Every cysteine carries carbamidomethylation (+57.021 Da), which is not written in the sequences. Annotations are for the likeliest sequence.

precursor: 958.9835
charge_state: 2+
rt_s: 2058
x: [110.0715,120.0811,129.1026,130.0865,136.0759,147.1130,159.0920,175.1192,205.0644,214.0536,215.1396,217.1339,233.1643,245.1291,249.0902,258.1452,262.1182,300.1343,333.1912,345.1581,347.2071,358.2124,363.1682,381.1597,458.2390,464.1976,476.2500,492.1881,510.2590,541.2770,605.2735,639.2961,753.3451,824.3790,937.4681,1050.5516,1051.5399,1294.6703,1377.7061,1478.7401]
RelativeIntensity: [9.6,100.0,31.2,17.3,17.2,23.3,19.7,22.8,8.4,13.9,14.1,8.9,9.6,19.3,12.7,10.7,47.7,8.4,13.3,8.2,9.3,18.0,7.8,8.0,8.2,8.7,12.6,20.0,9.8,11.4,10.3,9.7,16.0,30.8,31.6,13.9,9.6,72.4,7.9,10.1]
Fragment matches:
120.0811 immonium F
1294.6703 y11
262.1182 b3
937.4681 y8
129.1026 y1-H2O
824.3790 y7
147.1130 y1
245.1291 int PF
358.2124 int PFI
130.0865 y1-NH3
753.3451 y6
215.1396 int IT
1050.5516 y9
249.0902 int TM(ox)
476.2500 b5
258.1452 y2-H2O
605.2735 b6-H2O
510.2590 y4
639.2961 y5
217.1339 int PF-CO
458.2390 b5-H2O
1377.7061 y12-CH4SO
Candidates:
* GGFITM(ox)PFIIANESFEK, probability 90%
PTMs: oxidation on M6
Formula: C89H133N19O26S
Matched intensity: 71%
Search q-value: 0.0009
Observed mass: 1915.952 Da

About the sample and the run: Proteolysis: trypsin. Recorded on Q Exactive.